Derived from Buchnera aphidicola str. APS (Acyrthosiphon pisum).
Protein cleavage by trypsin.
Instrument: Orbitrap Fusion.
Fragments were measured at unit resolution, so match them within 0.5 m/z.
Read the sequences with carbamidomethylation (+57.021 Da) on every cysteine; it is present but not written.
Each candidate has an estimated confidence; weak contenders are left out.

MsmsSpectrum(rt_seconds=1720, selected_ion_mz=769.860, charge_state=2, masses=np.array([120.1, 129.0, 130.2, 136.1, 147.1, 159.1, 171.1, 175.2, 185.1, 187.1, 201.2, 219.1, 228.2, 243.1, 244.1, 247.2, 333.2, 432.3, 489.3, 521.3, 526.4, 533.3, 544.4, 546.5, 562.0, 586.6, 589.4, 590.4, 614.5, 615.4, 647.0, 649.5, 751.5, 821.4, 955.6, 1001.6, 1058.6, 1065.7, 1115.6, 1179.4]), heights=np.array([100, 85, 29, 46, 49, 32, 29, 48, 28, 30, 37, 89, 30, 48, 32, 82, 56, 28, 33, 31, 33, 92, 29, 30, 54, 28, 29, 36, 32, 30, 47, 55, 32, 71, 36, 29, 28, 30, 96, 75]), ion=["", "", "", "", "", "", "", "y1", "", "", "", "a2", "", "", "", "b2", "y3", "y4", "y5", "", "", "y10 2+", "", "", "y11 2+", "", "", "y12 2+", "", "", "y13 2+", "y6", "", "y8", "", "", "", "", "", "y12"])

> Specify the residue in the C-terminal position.
The residue is arginine (R).

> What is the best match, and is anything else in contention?
1. FVIGGPM[Oxidation]GDCGVTGR, 99%